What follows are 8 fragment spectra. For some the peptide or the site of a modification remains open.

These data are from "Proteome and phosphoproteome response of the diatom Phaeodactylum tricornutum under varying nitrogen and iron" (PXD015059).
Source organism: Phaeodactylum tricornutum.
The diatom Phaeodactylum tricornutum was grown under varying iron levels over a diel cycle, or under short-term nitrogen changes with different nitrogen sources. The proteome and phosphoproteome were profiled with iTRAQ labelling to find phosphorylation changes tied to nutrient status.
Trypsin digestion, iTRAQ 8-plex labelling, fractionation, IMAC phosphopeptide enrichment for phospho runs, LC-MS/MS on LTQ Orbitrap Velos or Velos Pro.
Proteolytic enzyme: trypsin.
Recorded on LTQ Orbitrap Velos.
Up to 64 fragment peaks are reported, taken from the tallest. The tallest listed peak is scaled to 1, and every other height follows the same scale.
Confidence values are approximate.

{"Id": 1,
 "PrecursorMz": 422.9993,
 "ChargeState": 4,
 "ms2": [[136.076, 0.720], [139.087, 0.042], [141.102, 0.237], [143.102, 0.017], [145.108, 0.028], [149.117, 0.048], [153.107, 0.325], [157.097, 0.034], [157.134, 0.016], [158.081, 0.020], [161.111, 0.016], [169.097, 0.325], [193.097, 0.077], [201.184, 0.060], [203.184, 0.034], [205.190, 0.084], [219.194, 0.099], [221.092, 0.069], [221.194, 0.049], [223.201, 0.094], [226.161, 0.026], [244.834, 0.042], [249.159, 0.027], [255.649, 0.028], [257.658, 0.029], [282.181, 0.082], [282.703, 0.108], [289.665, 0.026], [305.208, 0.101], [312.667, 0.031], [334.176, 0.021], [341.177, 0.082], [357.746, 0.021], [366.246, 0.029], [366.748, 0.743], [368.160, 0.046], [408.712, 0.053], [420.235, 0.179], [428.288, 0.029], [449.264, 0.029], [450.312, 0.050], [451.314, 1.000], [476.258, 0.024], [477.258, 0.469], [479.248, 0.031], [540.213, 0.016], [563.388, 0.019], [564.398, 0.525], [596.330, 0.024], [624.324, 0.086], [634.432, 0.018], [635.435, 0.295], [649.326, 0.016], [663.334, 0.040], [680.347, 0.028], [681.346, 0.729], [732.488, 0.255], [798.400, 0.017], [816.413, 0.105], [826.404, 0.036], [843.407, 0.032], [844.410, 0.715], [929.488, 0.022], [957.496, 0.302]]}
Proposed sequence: [iTRAQ8plex]-N[Deamidated]GFGYLPALK[iTRAQ8plex]
Estimated probability: 99%
Competing matches: n/a
Peak labels: y1 (451.314), y1 2+ (226.161), y2 (564.398), y2 2+ (282.703), y3 (635.435), y4 (732.488), y4 2+ (366.748), b1 (420.235), b2 (477.258), b3 (624.324), b4 (681.346), b5 (844.410), b6 (957.496), b4-H2O (663.334), b5-H2O (826.404), a2 (449.264), a3 (596.330), a5 (816.413), internal PA-CO (141.102), internal PA (169.097), internal GY-CO (193.097), internal GY (221.092), internal LPA (282.181), internal GYL (334.176), internal FGY (368.160), Y immonium (136.076), cleaved tag (305.208)

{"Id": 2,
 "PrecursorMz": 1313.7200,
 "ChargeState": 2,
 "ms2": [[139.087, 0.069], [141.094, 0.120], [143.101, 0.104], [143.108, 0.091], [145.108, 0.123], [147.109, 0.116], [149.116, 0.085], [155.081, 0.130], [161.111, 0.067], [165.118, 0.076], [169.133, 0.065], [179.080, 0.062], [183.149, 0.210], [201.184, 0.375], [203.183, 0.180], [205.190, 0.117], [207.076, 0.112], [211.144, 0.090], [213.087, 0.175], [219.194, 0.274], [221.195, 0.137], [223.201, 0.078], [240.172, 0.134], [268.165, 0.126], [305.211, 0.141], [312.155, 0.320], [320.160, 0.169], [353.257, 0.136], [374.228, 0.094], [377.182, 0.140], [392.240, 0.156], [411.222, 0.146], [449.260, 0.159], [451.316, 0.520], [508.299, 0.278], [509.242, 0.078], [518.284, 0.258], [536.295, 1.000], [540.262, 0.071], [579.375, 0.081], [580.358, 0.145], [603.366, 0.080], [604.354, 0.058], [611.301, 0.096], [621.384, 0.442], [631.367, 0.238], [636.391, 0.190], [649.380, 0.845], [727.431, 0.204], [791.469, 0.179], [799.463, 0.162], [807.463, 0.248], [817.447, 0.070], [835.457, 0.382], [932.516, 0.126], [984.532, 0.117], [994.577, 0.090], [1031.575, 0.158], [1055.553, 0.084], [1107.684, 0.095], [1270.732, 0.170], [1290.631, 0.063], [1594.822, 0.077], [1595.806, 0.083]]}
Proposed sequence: [iTRAQ8plex]-SGSIWPVPDVVEAGQYGGAK[iTRAQ8plex] at M+1
Estimated probability: 99%
Competing matches: n/a
Peak labels: y1 (451.316), y3 (579.375), y4 (636.391), y5 (799.463), y7 (984.532), y8 (1055.553), y13 (1594.822), b1 (392.240), b2 (449.260), b3 (536.295), b4 (649.380), b5 (835.457), b6 (932.516), b7 (1031.575), b3-H2O (518.284), b4-H2O (631.367), b5-H2O (817.447), a3 (508.299), a4 (621.384), a5 (807.463), internal PD (213.087), internal VPD (312.155), internal VPDV (411.222), internal PDVVE (540.262), internal PDVVEA (611.301), cleaved tag (305.211)

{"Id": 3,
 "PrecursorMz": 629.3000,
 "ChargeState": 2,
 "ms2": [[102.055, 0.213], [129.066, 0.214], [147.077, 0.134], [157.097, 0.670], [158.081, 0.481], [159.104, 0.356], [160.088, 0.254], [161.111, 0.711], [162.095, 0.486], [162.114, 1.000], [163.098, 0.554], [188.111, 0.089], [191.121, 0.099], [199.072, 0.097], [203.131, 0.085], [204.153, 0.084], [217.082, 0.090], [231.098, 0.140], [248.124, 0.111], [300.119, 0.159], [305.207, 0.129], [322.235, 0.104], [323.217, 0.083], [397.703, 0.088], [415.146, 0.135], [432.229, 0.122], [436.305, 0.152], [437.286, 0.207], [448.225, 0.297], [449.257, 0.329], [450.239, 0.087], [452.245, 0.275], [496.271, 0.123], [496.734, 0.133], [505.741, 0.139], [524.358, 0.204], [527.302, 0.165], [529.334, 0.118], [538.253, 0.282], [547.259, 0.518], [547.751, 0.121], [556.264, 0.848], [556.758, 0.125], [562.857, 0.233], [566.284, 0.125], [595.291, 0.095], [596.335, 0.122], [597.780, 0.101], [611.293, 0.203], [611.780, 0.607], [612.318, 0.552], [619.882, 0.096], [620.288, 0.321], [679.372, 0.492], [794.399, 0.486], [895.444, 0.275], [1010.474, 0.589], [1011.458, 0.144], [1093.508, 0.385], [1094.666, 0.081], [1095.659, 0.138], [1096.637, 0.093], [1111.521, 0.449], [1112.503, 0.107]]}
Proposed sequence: [iTRAQ8plex]-M[Oxidation]NIDTDTQ
Estimated probability: 99%
Competing matches: n/a
Peak labels: y1 (147.077), y2 (248.124), b1 (452.245), b2 (566.284), b3 (679.372), b4 (794.399), b5 (895.444), b6 (1010.474), b7 (1111.521), y1-H2O (129.066), y2-NH3 (231.098), b7-H2O (1093.508), parent-H2O 2+ (620.288)

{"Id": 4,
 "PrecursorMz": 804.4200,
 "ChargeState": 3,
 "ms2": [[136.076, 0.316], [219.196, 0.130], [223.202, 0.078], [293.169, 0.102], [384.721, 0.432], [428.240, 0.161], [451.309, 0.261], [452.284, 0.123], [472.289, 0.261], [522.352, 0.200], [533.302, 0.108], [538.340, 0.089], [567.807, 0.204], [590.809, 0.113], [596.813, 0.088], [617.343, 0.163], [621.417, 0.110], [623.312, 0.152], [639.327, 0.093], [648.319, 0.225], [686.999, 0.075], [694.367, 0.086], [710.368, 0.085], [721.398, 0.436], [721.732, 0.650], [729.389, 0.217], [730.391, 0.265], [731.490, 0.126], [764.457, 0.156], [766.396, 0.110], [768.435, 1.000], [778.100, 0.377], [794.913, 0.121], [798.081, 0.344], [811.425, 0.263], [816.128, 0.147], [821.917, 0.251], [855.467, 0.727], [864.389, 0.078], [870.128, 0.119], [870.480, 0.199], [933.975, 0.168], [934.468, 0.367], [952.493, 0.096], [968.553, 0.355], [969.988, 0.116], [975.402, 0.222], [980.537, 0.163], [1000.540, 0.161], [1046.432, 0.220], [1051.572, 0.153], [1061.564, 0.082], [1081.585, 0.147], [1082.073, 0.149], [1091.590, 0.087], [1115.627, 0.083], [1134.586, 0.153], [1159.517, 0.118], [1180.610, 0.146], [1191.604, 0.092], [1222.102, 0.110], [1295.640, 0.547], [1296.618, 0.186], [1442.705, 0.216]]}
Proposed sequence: [iTRAQ8plex]-FGVGVTDAEDFLSPQAPSIR at M+1
Estimated probability: 99%
Competing matches: n/a
Peak labels: y4 (472.289), y7 (768.435), y7 2+ (384.721), y8 (855.467), y8 2+ (428.240), y9 (968.553), y10 (1115.627), b1 (452.284), b5 (764.457), b7 (980.537), b8 (1051.572), b9 (1180.610), b10 (1295.640), b11 (1442.705), parent-H2O 3+ (798.081)

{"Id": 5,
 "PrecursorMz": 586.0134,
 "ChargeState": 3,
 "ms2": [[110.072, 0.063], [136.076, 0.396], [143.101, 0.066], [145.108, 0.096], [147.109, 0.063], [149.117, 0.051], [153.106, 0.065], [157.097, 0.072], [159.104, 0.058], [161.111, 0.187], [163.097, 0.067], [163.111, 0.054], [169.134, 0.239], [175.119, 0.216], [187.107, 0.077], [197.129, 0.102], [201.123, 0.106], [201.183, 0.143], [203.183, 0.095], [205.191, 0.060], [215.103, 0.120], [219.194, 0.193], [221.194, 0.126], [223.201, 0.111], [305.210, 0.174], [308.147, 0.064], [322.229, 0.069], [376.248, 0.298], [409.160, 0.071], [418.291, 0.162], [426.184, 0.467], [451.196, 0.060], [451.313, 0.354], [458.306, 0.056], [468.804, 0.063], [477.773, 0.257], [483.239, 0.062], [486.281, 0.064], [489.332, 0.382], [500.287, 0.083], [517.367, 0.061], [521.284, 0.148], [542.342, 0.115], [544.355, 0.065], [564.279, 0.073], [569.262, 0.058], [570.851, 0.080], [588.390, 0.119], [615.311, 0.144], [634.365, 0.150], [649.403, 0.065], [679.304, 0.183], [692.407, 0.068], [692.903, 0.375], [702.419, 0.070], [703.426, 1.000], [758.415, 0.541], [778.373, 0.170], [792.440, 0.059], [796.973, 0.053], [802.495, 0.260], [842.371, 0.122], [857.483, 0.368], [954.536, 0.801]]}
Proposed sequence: [iTRAQ8plex]-AIVDVPVGNELLGR
Estimated probability: 99%
Competing matches: n/a
Peak labels: y1 (175.119), y4 (458.306), y7 (758.415), y8 (857.483), y9 (954.536), y9 2+ (477.773), b1 (376.248), b2 (489.332), b4 (703.426), b5 (802.495), internal VG (157.097), internal VP-CO (169.134), internal VD-CO (187.107), internal VP (197.129), internal VD (215.103), cleaved tag (305.210)

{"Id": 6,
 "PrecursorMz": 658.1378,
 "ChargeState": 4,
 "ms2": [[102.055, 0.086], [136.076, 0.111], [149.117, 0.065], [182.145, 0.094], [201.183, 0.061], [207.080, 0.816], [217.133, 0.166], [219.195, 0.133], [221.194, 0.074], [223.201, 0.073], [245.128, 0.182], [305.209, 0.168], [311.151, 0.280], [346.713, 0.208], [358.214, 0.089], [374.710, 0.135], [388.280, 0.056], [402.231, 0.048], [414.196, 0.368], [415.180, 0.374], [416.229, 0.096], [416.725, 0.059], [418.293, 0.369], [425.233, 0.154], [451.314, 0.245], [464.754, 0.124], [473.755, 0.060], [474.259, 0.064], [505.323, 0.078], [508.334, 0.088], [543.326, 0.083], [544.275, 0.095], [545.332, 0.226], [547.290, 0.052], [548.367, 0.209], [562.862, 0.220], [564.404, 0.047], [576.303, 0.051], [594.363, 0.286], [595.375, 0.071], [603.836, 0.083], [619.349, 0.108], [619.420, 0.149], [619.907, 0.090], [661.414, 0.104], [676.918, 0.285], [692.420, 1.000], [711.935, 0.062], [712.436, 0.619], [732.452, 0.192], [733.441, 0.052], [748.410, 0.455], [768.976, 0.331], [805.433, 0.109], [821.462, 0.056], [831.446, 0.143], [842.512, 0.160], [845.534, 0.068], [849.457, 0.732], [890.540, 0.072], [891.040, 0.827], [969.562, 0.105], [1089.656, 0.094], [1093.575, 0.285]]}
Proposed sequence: [iTRAQ8plex]-ISNQ[Deamidated]TPFLADLK[iTRAQ8plex]PSGK[iTRAQ8plex]
Estimated probability: 65%
Competing matches: [iTRAQ8plex]-ISN[Deamidated]QTPFLADLK[iTRAQ8plex]PSGK[iTRAQ8plex] - 35%
The peaks do not settle the modification site.
Peak labels (top candidate): y1 (451.314), y2 (508.334), y3 (595.375), y4 (692.420), y4 2+ (346.713), y5 2+ (562.862), y7 2+ (676.918), y8 2+ (712.436), y9 2+ (768.976), y10 2+ (842.512), y11 2+ (891.040), y11 3+ (594.363), b1 (418.293), b2 (505.323), b4 (748.410), b5 (849.457), b7 (1093.575), b12 2+ (969.562), b5-H2O (831.446), a5 (821.462), internal PF-CO (217.133), internal PF (245.128), internal PFLAD (544.275), internal DLK[iTRAQ8plex] (661.414), internal ADLK[iTRAQ8plex] (732.452), cleaved tag (305.209)

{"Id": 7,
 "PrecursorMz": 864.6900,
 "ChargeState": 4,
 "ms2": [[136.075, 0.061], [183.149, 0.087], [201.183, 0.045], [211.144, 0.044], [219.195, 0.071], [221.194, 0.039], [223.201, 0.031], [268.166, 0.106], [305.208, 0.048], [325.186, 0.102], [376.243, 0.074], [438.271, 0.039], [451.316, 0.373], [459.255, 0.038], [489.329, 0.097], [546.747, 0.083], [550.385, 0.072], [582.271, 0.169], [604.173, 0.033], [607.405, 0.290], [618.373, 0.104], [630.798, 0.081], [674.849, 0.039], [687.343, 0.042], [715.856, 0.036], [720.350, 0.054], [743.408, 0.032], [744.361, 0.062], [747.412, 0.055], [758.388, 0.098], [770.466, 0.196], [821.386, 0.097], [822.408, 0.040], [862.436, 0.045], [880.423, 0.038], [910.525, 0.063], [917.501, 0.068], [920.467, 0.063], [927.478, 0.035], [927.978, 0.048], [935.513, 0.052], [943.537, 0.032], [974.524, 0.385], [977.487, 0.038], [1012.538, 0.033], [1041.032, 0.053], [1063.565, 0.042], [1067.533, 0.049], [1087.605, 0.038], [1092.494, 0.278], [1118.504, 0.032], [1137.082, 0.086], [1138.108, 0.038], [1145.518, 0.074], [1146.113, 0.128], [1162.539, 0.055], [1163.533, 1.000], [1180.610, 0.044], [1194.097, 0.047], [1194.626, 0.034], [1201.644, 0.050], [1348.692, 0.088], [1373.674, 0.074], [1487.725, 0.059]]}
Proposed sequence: [iTRAQ8plex]-LQGIDFDK[iTRAQ8plex]DLDEQM[Oxidation]LFVTAC[Carbamidomethyl]SNLR at M+3
Estimated probability: 75%
Competing matches: something else - 25%
Peak labels: y6 (720.350), y7 (821.386), y8 (920.467), y9 (1067.533), y10 (1180.610), b13 2+ (1063.565), b14 2+ (1137.082)

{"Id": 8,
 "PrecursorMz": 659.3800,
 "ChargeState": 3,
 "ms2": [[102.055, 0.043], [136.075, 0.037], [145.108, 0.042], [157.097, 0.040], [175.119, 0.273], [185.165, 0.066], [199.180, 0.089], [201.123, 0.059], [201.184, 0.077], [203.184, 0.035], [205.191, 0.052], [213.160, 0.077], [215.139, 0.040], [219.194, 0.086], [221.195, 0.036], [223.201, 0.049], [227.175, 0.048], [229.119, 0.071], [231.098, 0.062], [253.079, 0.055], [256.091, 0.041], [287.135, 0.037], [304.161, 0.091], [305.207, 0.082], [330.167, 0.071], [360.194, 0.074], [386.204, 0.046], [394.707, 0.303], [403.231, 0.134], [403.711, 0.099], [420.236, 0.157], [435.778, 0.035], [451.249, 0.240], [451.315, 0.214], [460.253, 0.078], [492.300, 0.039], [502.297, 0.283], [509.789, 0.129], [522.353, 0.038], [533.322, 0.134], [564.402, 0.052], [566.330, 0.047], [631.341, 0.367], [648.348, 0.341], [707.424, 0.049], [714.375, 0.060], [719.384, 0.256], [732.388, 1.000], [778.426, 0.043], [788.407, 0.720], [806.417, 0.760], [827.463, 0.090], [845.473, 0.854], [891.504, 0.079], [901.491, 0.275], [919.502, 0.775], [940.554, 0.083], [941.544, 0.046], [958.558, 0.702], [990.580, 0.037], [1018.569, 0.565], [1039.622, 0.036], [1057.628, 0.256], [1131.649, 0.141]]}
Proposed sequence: [iTRAQ8plex]-DLDASLVLLTQ[Deamidated]VVER
Estimated probability: 99%
Competing matches: n/a
Peak labels: y1 (175.119), y2 (304.161), y3 (403.231), y4 (502.297), y5 (631.341), y6 (732.388), y7 (845.473), y8 (958.558), y9 (1057.628), b1 (420.236), b2 (533.322), b3 (648.348), b4 (719.384), b5 (806.417), b6 (919.502), b7 (1018.569), b8 (1131.649), y2-NH3 (287.135), y3-NH3 (386.204), y6-H2O (714.375), y7-H2O (827.463), y8-H2O (940.554), y9-H2O (1039.622), b5-H2O (788.407), b6-H2O (901.491), a5 (778.426), a6 (891.504), a7 (990.580), internal LV-CO (185.165), internal LL-CO (199.180), internal SL (201.123), internal LV (213.160), internal LT (215.139), internal LL (227.175), internal LD (229.119), internal TQ[Deamidated] (231.098), internal TQ[Deamidated]V (330.167), E immonium (102.055)